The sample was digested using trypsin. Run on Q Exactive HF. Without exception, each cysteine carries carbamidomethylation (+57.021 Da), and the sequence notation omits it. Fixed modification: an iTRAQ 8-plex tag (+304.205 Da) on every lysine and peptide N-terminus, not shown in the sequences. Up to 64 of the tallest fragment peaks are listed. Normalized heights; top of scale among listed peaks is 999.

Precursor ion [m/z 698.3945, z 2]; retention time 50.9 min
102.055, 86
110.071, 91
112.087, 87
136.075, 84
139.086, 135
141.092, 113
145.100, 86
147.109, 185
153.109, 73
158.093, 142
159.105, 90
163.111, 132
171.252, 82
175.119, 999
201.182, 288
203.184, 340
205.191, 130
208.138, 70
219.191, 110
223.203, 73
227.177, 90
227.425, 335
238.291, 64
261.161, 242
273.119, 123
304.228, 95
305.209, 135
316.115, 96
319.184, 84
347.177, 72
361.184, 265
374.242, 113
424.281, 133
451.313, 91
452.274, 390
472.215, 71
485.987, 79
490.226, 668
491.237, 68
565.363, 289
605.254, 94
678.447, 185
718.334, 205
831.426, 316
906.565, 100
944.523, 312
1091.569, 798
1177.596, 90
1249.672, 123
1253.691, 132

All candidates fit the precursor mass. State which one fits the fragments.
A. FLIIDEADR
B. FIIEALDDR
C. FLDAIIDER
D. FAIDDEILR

(A)

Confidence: 0.99
Fragment ions:
| m/z | ion |
|---|---|
| 102.055 | immonium E |
| 112.087 | immonium R-17 |
| 158.093 | y1-17 |
| 175.119 | y1 |
| 227.177 | int LI |
| 273.119 | y2-17 |
| 316.115 | int DEA |
| 361.184 | y3 |
| 424.281 | a1 |
| 452.274 | b1 |
| 472.215 | y4-18 |
| 490.226 | y4 |
| 565.363 | b2 |
| 605.254 | y5 |
| 678.447 | b3 |
| 718.334 | y6 |
| 831.426 | y7 |
| 906.565 | b5 |
| 944.523 | y8 |